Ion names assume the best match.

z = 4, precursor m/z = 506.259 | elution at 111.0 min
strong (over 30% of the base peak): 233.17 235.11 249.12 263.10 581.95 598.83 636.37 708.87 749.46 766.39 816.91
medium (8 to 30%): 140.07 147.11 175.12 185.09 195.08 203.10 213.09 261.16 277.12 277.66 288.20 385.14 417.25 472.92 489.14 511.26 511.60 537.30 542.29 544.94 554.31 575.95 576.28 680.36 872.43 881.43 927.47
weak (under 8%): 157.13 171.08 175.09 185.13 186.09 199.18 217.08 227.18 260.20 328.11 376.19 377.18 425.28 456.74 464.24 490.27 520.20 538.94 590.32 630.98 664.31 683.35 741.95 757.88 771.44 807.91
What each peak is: y1 at 175.12; y2 at 288.20; y3 at 417.25; y4 at 554.31; y4^2 at 277.66; y5 at 683.35; y7 at 927.47; y7^2 at 464.24; y8^2 at 542.29; y9^2 at 598.83; y10^2 at 680.36; y11^2 at 708.87; y11^3 at 472.92; y12^2 at 766.39; y12^3 at 511.26; y13^2 at 816.91; y13^3 at 544.94; y14^2 at 881.43; b2 at 261.16; y9-NH3^2 at 590.32; y12-NH3^2 at 757.88; y13-H2O^2 at 807.91; y14-H2O^2 at 872.43; a2 at 233.17; int TD at 217.08; int FE-CO at 249.12; int FE at 277.12; y12^3 M+1 at 511.60
Putative peptide: LFETDGYLRPFEHEIR (prob. 99%)
Mods: none
Bond coverage: 13 of 15
Neutral mass: 2021.007 Da
Residues the ladder does not order: L1-F2, P10-F11

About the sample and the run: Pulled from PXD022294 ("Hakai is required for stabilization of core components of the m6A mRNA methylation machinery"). This sample is of Drosophila melanogaster origin. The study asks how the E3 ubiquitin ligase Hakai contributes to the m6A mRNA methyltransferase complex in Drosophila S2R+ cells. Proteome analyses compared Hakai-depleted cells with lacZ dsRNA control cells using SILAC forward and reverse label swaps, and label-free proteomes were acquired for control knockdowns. Sample details: strain: S2R+; material: cells; silac mix: Hakai knockdown (heavy) vs lacZ control knockdown (light), forward. Proteolytic enzyme: trypsin. Instrument: Q Exactive Plus, HCD.